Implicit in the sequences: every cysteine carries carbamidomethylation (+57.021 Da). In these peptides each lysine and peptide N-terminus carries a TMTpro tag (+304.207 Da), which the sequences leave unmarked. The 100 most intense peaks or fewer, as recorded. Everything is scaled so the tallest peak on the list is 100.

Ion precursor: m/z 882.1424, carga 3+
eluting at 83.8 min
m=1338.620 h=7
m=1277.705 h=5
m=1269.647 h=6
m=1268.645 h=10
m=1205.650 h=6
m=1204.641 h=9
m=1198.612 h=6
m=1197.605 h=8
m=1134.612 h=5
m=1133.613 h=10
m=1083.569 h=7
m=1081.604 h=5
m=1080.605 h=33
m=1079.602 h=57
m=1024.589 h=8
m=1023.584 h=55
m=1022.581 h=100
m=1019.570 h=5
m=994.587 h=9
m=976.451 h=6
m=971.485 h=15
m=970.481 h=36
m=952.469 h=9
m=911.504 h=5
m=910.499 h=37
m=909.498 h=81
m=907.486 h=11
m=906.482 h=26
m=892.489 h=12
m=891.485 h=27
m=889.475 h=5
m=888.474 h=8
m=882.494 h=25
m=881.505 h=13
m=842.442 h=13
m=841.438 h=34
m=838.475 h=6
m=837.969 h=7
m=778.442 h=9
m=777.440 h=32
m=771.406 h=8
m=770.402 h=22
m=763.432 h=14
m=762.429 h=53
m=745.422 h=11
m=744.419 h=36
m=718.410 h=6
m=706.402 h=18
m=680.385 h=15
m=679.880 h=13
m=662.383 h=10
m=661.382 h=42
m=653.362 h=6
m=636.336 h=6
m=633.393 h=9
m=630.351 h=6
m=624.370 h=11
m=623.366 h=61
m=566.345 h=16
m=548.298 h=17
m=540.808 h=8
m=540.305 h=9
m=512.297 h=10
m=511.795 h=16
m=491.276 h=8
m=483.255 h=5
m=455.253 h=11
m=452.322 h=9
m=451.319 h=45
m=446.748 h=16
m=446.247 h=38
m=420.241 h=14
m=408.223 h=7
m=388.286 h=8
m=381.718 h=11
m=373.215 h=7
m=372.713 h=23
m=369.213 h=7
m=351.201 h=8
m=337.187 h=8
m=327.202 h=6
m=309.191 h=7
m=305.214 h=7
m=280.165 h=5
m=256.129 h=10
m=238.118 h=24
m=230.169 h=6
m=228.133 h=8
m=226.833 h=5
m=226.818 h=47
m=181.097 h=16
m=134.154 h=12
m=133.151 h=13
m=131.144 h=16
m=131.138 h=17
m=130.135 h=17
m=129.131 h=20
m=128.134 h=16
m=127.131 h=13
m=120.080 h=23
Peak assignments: 451.32 [y1] | 566.35 [y2] | 623.37 [y3] | 770.40 [y4] | 841.44 [y5] | 970.48 [y6] | 1083.57 [y7] | 1197.61 [y8] | 1268.65 [y9] | 420.24 [b1] | 491.28 [b2] | 548.30 [b3] | 661.38 [b4] | 762.43 [b5] | 909.50 [b6] | 1022.58 [b7] | 1079.60 [b8] | 1277.71 [b10] | 706.40 [y4-CH4SO] | 777.44 [y5-CH4SO] | 906.48 [y6-CH4SO] | 952.47 [y6-H2O] | 1019.57 [y7-CH4SO] | 1133.61 [y8-CH4SO] | 1204.64 [y9-CH4SO] | 744.42 [b5-H2O] | 891.49 [b6-H2O] | 881.51 [a6] | 994.59 [a7] | 228.13 [int(NI)] | 238.12 [int(GPT-H2O)] | 256.13 [int(GPT)] | 369.21 [int(IGPT)] | 483.26 [int(PTVAN)] | 120.08 [Imm-F] | 305.21 [whole tag] | 127.13 [tag reporter] | 128.13 [tag reporter] | 129.13 [tag reporter] | 130.14 [tag reporter] | 131.14 [tag reporter] | 131.14 [tag reporter] | 133.15 [tag reporter] | 134.15 [tag reporter] | 452.32 [y1 iso1] | 624.37 [y3 iso1] | 662.38 [b4 iso1] | 745.42 [b5-H2O iso1] | 763.43 [b5 iso1] | 771.41 [y4 iso1] | 778.44 [y5-CH4SO iso1] | 842.44 [y5 iso1] | 892.49 [b6-H2O iso1] | 907.49 [y6-CH4SO iso1] | 910.50 [b6 iso1] | 911.50 [b6 iso2] | 971.49 [y6 iso1] | 1023.58 [b7 iso1] | 1024.59 [b7 iso2] | 1080.61 [b8 iso1] | 1081.60 [b8 iso2] | 1134.61 [y8-CH4SO iso1] | 1198.61 [y8 iso1] | 1205.65 [y9-CH4SO iso1] | 1269.65 [y9 iso1]
Best candidate: DAGITFIGPTVANIEAM(+15.99)GDK - very high
Modifications: oxidation on M17
Error: -0.8 ppm
Bonds covered: 18 of 19
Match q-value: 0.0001
Protein match: Pyruvate carboxylase (Bd3861, Q6MGR3)
Taxon: Bdellovibrio bacteriovorus
Order taken from the database: P9-T10

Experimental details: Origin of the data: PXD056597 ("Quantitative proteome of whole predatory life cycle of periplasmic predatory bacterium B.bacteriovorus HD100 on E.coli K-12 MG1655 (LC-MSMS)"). This one is from Bdellovibrio bacteriovorus HD100. The sample: strain: HD100 and K-12 MG1655; material: cell pellet; genotype: wild type; medium: Ca/HEPES buffer. The protease here was trypsin. For these measurements the instrument was Orbitrap Fusion Lumos.